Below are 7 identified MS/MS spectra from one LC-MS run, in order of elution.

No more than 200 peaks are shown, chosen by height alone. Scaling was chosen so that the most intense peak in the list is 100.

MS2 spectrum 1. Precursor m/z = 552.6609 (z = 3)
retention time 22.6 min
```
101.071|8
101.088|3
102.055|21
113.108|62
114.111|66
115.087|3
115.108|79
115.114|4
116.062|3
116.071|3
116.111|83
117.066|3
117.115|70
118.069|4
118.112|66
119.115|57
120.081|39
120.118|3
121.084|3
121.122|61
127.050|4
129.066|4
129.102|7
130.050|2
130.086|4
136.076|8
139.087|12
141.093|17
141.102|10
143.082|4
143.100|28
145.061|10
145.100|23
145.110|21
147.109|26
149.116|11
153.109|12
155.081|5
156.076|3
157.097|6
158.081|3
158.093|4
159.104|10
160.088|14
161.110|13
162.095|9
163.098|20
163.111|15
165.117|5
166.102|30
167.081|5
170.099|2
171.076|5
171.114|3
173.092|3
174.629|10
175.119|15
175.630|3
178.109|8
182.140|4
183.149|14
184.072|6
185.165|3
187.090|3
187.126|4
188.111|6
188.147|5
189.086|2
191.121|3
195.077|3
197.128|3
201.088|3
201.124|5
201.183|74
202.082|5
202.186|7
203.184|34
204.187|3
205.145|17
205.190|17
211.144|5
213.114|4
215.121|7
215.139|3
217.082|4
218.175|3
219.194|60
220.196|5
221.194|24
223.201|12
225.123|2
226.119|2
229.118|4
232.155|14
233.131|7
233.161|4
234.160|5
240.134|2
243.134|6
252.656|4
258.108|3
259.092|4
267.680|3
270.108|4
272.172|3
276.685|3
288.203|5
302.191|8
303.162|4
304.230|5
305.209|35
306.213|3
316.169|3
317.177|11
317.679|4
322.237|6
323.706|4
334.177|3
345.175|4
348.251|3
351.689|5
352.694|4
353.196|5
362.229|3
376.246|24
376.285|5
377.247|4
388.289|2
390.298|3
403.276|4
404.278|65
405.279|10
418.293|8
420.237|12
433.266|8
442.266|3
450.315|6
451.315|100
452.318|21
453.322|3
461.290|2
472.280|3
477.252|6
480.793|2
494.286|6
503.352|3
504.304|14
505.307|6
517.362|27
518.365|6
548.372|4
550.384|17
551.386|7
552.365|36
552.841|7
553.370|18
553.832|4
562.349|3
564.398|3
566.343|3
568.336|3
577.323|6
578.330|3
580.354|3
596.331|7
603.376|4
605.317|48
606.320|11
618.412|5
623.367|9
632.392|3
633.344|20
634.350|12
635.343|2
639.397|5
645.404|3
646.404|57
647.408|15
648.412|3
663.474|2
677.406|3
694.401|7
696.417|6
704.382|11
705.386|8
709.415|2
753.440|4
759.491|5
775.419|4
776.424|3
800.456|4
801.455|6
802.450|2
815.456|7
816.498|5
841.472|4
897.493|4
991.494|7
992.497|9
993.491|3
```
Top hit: [iTRAQ8plex]-AQEAATDLVK[iTRAQ8plex] with an M+2 precursor, probability 90%
PTMs: an iTRAQ 8-plex tag on the N-terminus and an iTRAQ 8-plex tag on K10
Calculated monoisotopic mass: 1652.9559 Da
Observed mass: 1654.961 Da (M+2 peak)
Annotated peaks:
- 101.071: imm Q
- 102.055: imm E
- 113.108: reporter
- 114.111: reporter
- 115.108: reporter
- 115.114: reporter
- 116.111: reporter
- 117.115: reporter
- 118.112: reporter
- 119.115: reporter
- 120.118: reporter
- 121.122: reporter
- 305.209: whole tag
- 306.213: whole tag 13C
- 348.251: a1
- 376.246: b1
- 377.247: b1 13C
- 451.315: y1
- 452.318: y1 13C
- 453.322: y1 13C2
- 504.304: b2
- 505.307: b2 13C
- 550.384: y2
- 551.386: y2 13C
- 633.344: b3
- 634.350: b3 13C
- 704.382: b4
- 705.386: b4 13C
- 775.419: b5
- 776.424: b5 13C
- 991.494: b7
- 992.497: b7 13C

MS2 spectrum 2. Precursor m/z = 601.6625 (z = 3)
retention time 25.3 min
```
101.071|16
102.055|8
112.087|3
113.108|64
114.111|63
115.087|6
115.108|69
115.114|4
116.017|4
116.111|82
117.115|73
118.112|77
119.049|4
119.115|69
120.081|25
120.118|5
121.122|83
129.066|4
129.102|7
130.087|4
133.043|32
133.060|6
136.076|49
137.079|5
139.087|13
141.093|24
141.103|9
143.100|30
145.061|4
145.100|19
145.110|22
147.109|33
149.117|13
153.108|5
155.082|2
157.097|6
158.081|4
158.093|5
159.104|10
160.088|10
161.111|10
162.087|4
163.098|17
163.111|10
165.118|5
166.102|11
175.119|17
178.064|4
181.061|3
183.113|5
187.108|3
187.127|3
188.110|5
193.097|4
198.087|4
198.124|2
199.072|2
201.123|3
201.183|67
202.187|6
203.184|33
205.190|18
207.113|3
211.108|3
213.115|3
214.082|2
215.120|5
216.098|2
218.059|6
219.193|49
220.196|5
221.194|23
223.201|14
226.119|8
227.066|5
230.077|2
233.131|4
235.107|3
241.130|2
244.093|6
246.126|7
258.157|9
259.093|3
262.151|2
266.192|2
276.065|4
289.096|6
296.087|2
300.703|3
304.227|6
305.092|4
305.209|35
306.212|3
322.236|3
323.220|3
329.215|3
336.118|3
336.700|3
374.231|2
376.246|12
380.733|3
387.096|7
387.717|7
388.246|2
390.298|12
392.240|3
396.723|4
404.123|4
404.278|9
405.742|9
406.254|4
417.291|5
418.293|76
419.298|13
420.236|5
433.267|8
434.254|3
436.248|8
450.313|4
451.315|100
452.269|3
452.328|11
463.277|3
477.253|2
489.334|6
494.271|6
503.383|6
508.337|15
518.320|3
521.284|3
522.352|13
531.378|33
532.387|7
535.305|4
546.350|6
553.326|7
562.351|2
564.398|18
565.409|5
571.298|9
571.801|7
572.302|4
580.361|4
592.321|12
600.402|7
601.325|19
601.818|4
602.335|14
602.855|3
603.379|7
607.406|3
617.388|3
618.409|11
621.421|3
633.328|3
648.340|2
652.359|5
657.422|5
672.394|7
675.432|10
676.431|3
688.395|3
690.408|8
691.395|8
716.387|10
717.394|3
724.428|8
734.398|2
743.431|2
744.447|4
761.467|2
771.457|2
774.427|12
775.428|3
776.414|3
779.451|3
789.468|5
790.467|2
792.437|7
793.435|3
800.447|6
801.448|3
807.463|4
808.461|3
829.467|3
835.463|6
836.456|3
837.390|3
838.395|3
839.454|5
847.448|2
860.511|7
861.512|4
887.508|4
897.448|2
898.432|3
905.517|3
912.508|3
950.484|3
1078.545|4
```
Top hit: [iTRAQ8plex]-LLSGC[Carbamidomethyl]QDC[Carbamidomethyl]LK[iTRAQ8plex] with an M+1 precursor, probability 99%
PTMs: an iTRAQ 8-plex tag on the N-terminus, carbamidomethylation on C5, carbamidomethylation on C8 and an iTRAQ 8-plex tag on K10
Calculated monoisotopic mass: 1800.9687 Da
Observed mass: 1801.966 Da (M+1 peak)
Annotated peaks:
- 101.071: imm Q
- 113.108: reporter
- 114.111: reporter
- 115.108: reporter
- 115.114: reporter
- 116.111: reporter
- 117.115: reporter
- 118.112: reporter
- 119.115: reporter
- 120.118: reporter
- 121.122: reporter
- 133.043: imm C(cam)
- 305.092: int(SGC[Carbamidomethyl])
- 305.209: whole tag
- 306.212: whole tag 13C
- 390.298: a1
- 404.123: int(C[Carbamidomethyl]QD)
- 418.293: b1
- 419.298: b1 13C
- 451.315: y1
- 503.383: a2
- 531.378: b2
- 564.398: y2
- 601.325: precursor^3
- 618.409: b3
- 657.422: b4-H2O
- 675.432: b4
- 676.431: b4 13C
- 724.428: y3
- 807.463: a5
- 808.461: a5 13C
- 835.463: b5
- 839.454: y4
- 950.484: y5-NH3
- 1078.545: b7

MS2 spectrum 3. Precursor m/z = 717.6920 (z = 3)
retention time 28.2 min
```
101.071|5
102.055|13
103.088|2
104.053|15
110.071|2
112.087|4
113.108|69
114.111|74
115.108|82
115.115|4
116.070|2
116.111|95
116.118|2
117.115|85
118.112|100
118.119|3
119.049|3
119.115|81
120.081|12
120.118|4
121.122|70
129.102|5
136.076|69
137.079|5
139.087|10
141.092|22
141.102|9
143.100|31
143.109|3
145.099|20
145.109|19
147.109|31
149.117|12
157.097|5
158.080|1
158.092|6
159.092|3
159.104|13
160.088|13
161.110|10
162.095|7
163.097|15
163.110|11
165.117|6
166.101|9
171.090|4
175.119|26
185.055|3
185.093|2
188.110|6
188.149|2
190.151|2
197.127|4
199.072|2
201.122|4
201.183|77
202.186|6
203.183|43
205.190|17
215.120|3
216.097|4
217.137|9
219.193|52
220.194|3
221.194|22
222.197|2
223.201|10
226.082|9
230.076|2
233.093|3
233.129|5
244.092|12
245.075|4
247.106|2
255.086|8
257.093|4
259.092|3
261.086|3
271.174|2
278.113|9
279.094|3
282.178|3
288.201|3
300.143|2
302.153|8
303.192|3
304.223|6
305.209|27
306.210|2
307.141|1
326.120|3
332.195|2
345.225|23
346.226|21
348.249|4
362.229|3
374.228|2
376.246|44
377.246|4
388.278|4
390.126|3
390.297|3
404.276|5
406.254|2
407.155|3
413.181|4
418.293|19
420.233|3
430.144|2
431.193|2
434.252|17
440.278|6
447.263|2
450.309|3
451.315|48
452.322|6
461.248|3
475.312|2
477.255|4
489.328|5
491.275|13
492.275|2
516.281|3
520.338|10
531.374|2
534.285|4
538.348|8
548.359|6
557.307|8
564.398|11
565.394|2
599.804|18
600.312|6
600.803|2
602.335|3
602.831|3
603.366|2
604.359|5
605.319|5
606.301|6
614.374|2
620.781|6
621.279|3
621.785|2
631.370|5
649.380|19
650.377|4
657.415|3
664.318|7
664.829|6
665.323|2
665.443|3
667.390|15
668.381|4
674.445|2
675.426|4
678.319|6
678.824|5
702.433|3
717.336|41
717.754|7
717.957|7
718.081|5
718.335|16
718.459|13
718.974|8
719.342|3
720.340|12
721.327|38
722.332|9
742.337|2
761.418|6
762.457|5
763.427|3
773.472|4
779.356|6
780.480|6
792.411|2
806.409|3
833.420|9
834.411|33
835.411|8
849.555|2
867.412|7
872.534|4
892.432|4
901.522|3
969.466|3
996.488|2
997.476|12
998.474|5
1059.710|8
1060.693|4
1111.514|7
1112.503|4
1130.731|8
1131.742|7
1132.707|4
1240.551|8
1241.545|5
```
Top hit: [iTRAQ8plex]-EGN[Deamidated]DLYNEMIESK[iTRAQ8plex], probability 98%
PTMs: an iTRAQ 8-plex tag on the N-terminus, deamidation on N3 and an iTRAQ 8-plex tag on K13
Calculated monoisotopic mass: 2150.0663 Da
Observed mass: 2150.054 Da
Annotated peaks:
- 102.055: imm E
- 104.053: imm M
- 113.108: reporter
- 114.111: reporter
- 115.108: reporter
- 115.115: reporter
- 116.111: reporter
- 116.118: reporter
- 117.115: reporter
- 118.112: reporter
- 118.119: reporter
- 119.115: reporter
- 120.118: reporter
- 121.122: reporter
- 136.076: imm Y
- 137.079: imm Y 13C
- 305.209: whole tag
- 306.210: whole tag 13C
- 407.155: int(YNE)
- 434.252: b1
- 451.315: y1
- 452.322: y1 13C
- 491.275: b2
- 492.275: b2 13C
- 520.338: y2-H2O
- 538.348: y2
- 606.301: b3
- 649.380: y3-H2O
- 650.377: y3-H2O 13C
- 667.390: y3
- 721.327: b4
- 722.332: b4 13C
- 762.457: y4-H2O
- 780.480: y4
- 834.411: b5
- 835.411: b5 13C
- 997.476: b6
- 998.474: b6 13C
- 1111.514: b7
- 1240.551: b8
- 1241.545: b8 13C

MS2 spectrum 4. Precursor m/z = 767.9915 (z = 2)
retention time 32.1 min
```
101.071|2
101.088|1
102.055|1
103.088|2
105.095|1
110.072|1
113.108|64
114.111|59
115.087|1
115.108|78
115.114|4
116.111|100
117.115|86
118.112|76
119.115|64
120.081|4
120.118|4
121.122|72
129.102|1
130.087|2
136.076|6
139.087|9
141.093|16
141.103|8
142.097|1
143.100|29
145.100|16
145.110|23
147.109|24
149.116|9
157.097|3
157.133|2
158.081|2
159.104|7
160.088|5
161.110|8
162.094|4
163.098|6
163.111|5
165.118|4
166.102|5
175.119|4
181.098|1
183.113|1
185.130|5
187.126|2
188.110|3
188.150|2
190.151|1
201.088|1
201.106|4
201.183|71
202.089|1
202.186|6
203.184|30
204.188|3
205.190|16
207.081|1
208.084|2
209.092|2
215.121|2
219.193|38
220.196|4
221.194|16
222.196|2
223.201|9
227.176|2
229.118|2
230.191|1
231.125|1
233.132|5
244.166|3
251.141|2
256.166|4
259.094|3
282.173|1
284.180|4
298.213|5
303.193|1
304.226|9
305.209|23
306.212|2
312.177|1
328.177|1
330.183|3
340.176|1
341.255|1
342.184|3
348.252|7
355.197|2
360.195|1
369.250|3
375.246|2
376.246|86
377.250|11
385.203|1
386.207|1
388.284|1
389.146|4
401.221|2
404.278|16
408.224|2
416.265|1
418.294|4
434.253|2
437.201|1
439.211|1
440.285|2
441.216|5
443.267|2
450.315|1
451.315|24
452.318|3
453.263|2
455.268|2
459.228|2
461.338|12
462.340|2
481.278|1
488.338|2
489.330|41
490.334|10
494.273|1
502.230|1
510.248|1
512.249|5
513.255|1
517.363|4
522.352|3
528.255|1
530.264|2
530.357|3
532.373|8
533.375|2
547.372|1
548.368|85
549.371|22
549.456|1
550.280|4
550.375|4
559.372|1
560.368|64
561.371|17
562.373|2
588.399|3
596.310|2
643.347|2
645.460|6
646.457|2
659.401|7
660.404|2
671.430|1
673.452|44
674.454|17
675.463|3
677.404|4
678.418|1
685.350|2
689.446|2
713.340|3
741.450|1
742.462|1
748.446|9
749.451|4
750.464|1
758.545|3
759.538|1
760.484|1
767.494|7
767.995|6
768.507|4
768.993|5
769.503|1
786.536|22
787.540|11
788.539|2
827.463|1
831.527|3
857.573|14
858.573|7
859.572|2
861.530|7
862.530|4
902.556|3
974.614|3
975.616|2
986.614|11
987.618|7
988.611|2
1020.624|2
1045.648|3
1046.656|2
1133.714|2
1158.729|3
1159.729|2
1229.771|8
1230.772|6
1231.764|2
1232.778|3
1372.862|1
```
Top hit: [iTRAQ8plex]-ALALLAEPK[iTRAQ8plex] with an M+1 precursor, probability 99%
PTMs: an iTRAQ 8-plex tag on the N-terminus and an iTRAQ 8-plex tag on K9
Calculated monoisotopic mass: 1532.9751 Da
Observed mass: 1533.968 Da (M+1 peak)
Annotated peaks:
- 102.055: imm E
- 113.108: reporter
- 114.111: reporter
- 115.108: reporter
- 115.114: reporter
- 116.111: reporter
- 117.115: reporter
- 118.112: reporter
- 119.115: reporter
- 120.118: reporter
- 121.122: reporter
- 201.088: int(AE)
- 227.176: int(LL)
- 298.213: int(LAL)
- 305.209: whole tag
- 306.212: whole tag 13C
- 348.252: a1
- 369.250: int(ALLA)
- 376.246: b1
- 377.250: b1 13C
- 451.315: y1
- 452.318: y1 13C
- 461.338: a2
- 462.340: a2 13C
- 489.330: b2
- 490.334: b2 13C
- 530.357: y2-H2O
- 532.373: a3
- 533.375: a3 13C
- 548.368: y2
- 549.371: y2 13C
- 550.375: y2 13C2
- 560.368: b3
- 561.371: b3 13C
- 562.373: b3 13C2
- 645.460: a4
- 646.457: a4 13C
- 659.401: y3-H2O
- 660.404: y3-H2O 13C
- 673.452: b4
- 674.454: b4 13C
- 675.463: b4 13C2
- 677.404: y3
- 748.446: y4
- 749.451: y4 13C
- 758.545: a5
- 767.494: precursor^2
- 767.995: precursor^2 13C
- 786.536: b5
- 787.540: b5 13C
- 788.539: b5 13C2
- 857.573: b6
- 858.573: b6 13C
- 859.572: b6 13C2
- 861.530: y5
- 862.530: y5 13C
- 974.614: y6
- 975.616: y6 13C
- 986.614: b7
- 987.618: b7 13C
- 1045.648: y7
- 1046.656: y7 13C
- 1158.729: y8
- 1159.729: y8 13C

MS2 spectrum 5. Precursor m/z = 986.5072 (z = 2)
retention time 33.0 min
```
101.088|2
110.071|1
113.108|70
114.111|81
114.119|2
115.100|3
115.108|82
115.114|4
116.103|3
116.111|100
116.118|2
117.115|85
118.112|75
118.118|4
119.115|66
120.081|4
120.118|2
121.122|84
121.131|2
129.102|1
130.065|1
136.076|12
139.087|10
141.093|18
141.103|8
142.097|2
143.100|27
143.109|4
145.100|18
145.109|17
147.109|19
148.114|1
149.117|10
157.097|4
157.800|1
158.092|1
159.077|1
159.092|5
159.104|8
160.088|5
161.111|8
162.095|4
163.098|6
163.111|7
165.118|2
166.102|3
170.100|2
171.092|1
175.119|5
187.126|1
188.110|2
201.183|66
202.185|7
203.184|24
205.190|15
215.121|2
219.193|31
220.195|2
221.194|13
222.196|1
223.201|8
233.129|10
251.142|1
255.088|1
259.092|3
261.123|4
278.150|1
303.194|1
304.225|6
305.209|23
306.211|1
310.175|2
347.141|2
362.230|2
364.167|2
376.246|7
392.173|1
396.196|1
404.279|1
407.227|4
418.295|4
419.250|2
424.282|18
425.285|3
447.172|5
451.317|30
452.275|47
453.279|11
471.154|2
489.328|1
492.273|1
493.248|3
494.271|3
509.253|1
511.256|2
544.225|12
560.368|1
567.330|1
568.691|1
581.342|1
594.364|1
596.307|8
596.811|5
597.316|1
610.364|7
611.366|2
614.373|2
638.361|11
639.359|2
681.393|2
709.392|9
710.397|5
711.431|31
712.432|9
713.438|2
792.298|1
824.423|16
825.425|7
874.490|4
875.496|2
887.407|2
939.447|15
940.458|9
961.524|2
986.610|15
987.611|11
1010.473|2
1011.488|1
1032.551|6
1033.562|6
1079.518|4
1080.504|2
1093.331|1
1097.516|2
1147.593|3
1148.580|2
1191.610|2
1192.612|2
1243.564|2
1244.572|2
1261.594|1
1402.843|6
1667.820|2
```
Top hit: [iTRAQ8plex]-FWADN[Deamidated]ASYPYK[iTRAQ8plex] with an M+1 precursor, probability 90%
PTMs: an iTRAQ 8-plex tag on the N-terminus, deamidation on N5 and an iTRAQ 8-plex tag on K11
Calculated monoisotopic mass: 1970.0035 Da
Observed mass: 1971.000 Da (M+1 peak)
Annotated peaks:
- 113.108: reporter
- 114.111: reporter
- 114.119: reporter
- 115.108: reporter
- 115.114: reporter
- 116.103: reporter
- 116.111: reporter
- 116.118: reporter
- 117.115: reporter
- 118.112: reporter
- 118.118: reporter
- 119.115: reporter
- 120.118: reporter
- 121.122: reporter
- 136.076: imm Y
- 159.092: imm W
- 305.209: whole tag
- 306.211: whole tag 13C
- 424.282: a1
- 425.285: a1 13C
- 451.317: y1
- 452.275: b1
- 453.279: b1 13C
- 610.364: a2
- 611.366: a2 13C
- 614.373: y2
- 638.361: b2
- 639.359: b2 13C
- 681.393: a3
- 709.392: b3
- 710.397: b3 13C
- 711.431: y3
- 712.432: y3 13C
- 713.438: y3 13C2
- 824.423: b4
- 825.425: b4 13C
- 874.490: y4
- 875.496: y4 13C
- 939.447: b5
- 940.458: b5 13C
- 961.524: y5
- 1010.473: b6
- 1032.551: y6
- 1033.562: y6 13C
- 1079.518: b7-H2O
- 1080.504: b7-NH3
- 1097.516: b7
- 1147.593: y7
- 1243.564: b8-NH3
- 1244.572: b8-NH3 13C

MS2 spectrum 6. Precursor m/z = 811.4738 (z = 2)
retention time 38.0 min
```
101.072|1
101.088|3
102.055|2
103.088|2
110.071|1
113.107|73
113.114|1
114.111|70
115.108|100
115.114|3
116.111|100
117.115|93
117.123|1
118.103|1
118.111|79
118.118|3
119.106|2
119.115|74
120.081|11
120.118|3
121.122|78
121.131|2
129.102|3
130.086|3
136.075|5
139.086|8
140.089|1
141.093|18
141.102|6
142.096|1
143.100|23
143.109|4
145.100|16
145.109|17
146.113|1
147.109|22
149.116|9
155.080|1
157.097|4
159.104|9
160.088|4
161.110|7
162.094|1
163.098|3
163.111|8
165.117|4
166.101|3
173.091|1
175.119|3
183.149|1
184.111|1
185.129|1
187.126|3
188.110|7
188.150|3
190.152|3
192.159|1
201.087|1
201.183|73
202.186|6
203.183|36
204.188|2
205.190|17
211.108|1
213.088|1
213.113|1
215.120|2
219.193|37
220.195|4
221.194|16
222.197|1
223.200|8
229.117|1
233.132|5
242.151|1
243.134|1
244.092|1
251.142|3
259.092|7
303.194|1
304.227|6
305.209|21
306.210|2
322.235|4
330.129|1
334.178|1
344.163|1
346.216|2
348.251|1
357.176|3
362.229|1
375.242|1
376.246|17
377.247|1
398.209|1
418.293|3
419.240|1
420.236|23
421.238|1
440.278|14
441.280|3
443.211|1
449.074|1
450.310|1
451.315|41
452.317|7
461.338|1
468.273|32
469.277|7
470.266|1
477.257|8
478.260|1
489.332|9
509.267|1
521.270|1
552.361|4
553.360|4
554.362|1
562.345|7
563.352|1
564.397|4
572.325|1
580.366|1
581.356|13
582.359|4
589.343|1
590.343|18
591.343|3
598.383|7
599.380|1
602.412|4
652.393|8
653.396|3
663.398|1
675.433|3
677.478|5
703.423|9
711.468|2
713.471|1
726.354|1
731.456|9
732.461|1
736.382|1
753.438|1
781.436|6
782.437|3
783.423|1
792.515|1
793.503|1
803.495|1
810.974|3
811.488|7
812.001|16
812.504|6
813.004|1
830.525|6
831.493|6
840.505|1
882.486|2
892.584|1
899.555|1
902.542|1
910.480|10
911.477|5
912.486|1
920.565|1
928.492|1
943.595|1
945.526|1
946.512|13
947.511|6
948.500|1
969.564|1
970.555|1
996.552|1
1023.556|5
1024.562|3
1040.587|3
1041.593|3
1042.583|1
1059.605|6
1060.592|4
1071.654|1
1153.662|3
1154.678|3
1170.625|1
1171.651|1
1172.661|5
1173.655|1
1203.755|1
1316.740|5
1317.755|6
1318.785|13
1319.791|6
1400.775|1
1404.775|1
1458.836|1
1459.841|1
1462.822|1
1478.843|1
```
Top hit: [iTRAQ8plex]-YLAEELFK[iTRAQ8plex] with an M+1 precursor, probability 99%
PTMs: an iTRAQ 8-plex tag on the N-terminus and an iTRAQ 8-plex tag on K8
Calculated monoisotopic mass: 1619.9384 Da
Observed mass: 1620.933 Da (M+1 peak)
Annotated peaks:
- 102.055: imm E
- 113.107: reporter
- 113.114: reporter
- 114.111: reporter
- 115.108: reporter
- 115.114: reporter
- 116.111: reporter
- 117.115: reporter
- 118.103: reporter
- 118.111: reporter
- 118.118: reporter
- 119.106: reporter
- 119.115: reporter
- 120.118: reporter
- 121.122: reporter
- 136.075: imm Y
- 305.209: whole tag
- 306.210: whole tag 13C
- 440.278: a1
- 441.280: a1 13C
- 451.315: y1
- 452.317: y1 13C
- 468.273: b1
- 469.277: b1 13C
- 553.360: a2
- 554.362: a2 13C
- 581.356: b2
- 582.359: b2 13C
- 598.383: y2
- 652.393: b3
- 653.396: b3 13C
- 711.468: y3
- 753.438: a4
- 781.436: b4
- 782.437: b4 13C
- 810.974: precursor^2
- 840.505: y4
- 882.486: a5
- 910.480: b5
- 911.477: b5 13C
- 912.486: b5 13C2
- 1023.556: b6
- 1024.562: b6 13C
- 1040.587: y6
- 1041.593: y6 13C
- 1153.662: y7
- 1170.625: b7

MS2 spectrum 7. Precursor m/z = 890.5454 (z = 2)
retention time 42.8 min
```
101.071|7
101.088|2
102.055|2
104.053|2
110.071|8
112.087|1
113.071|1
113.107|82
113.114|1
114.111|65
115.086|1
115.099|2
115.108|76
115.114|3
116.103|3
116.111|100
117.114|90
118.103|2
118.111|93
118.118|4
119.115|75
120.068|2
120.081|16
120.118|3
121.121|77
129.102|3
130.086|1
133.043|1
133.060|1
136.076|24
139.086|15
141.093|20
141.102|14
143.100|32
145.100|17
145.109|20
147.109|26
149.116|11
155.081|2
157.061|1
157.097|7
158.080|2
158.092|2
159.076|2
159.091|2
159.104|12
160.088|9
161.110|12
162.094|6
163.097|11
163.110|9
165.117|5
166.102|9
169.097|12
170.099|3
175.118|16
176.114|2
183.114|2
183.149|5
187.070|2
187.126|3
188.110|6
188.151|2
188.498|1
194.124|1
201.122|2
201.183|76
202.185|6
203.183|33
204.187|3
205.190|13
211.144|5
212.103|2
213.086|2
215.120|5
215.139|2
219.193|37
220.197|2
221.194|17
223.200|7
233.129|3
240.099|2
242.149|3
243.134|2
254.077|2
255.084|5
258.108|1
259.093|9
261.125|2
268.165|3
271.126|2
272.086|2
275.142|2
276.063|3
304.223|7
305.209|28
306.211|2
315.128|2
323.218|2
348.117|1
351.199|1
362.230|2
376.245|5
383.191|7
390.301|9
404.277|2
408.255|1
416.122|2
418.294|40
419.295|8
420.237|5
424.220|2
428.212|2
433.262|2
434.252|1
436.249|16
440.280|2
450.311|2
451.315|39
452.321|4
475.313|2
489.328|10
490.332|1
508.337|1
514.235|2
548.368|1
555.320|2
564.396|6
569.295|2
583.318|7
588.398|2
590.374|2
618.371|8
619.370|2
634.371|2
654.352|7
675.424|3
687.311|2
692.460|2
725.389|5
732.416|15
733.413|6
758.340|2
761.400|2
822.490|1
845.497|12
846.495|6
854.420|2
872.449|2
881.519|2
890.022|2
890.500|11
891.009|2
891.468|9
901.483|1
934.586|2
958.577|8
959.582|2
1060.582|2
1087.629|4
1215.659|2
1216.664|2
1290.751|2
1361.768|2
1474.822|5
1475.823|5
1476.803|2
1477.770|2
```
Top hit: [iTRAQ8plex]-LAENILEQLK[iTRAQ8plex] with an M+1 precursor, probability 99%
PTMs: an iTRAQ 8-plex tag on the N-terminus and an iTRAQ 8-plex tag on K10
Calculated monoisotopic mass: 1778.0763 Da
Observed mass: 1779.076 Da (M+1 peak)
Annotated peaks:
- 101.071: imm Q
- 102.055: imm E
- 113.107: reporter
- 113.114: reporter
- 114.111: reporter
- 115.108: reporter
- 115.114: reporter
- 116.103: reporter
- 116.111: reporter
- 117.114: reporter
- 118.103: reporter
- 118.111: reporter
- 118.118: reporter
- 119.115: reporter
- 120.118: reporter
- 121.121: reporter
- 305.209: whole tag
- 306.211: whole tag 13C
- 390.301: a1
- 418.294: b1
- 419.295: b1 13C
- 451.315: y1
- 452.321: y1 13C
- 489.328: b2
- 490.332: b2 13C
- 564.396: y2
- 590.374: a3
- 618.371: b3
- 619.370: b3 13C
- 675.424: y3-NH3
- 692.460: y3
- 732.416: b4
- 733.413: b4 13C
- 845.497: b5
- 846.495: b5 13C
- 881.519: precursor-NH3^2
- 934.586: y5
- 958.577: b6
- 959.582: b6 13C
- 1087.629: b7
- 1215.659: b8
- 1216.664: b8 13C
- 1290.751: y8
- 1361.768: y9

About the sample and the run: This one is from Microcystis aeruginosa. Cells ground in liquid nitrogen, TCA/acetone precipitation, SDT lysis, FASP trypsin digestion, 8-plex iTRAQ labelling, pooled, SCX fractionation into 15 fractions, C18 nanoLC-MS/MS (60 min) on Q Exactive, positive mode, top-10 HCD. Recorded for this sample: strain: FACHB-905; material: cells; medium: BG-11 with varied phosphorus; time: 7 days; mixed conditions: phosphorus 5.4 mg/L (2 replicates), 0.054 mg/L (3 replicates), 0 mg/L (3 replicates); fraction: SCX fraction 6. The protease here was trypsin. Instrument: Q Exactive HF (fragmentation by HCD).